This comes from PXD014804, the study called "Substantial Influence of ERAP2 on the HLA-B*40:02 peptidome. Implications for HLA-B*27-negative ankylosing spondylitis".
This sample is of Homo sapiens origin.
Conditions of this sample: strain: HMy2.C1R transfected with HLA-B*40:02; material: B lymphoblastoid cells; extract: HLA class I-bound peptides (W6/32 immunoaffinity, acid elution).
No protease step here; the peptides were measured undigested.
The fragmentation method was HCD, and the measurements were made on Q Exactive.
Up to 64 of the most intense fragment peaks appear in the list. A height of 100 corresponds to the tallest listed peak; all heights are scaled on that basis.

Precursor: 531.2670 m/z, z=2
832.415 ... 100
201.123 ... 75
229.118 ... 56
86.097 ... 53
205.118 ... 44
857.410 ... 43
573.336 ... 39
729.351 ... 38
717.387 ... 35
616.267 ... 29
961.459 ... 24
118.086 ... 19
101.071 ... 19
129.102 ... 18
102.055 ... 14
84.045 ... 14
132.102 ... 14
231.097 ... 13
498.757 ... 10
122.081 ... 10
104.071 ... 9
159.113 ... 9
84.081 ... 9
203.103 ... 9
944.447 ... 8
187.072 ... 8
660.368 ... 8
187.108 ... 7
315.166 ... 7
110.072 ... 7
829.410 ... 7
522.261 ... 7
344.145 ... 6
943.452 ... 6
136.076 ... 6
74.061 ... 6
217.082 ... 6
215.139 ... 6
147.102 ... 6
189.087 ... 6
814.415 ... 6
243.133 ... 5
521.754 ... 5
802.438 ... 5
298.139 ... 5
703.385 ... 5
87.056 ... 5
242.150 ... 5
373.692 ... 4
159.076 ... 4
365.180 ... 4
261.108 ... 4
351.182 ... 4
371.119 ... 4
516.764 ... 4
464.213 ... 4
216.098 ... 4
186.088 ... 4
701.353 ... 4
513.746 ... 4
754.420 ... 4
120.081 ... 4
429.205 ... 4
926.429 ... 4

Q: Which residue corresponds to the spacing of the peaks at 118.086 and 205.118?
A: Gap 87.032: serine (S), residue mass 87.032.

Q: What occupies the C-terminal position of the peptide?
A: V = valine.

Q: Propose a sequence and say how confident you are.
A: NERSEIQSV
Match confidence: 0.98
Other possibilities: none found

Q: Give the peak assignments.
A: y1 at 118.086 | y2 at 205.118 | b5 at 616.267 | b6 at 729.351 | b6^2+ at 365.180 | b7 at 857.410 | b7^2+ at 429.205 | b8 at 944.447 | y2-H2O at 187.108 | y3-H2O at 315.166 | b8-H2O at 926.429 | b8-NH3^2+ at 464.213 | a1 at 87.056 | a2 at 216.098 | a6 at 701.353 | precursor-H2O^2+ at 522.261 | immonium E-H2O at 84.045 | immonium L/I at 86.097 | immonium Q at 101.071 | immonium E at 102.055
Likely also present: VEDGSPRTSL (2+), giving y1 at 132.102 | b2 at 229.118 | b3 at 344.145 | y5 at 573.336 | y6 at 660.368 | y7 at 717.387 | y8 at 832.415 | y9 at 961.459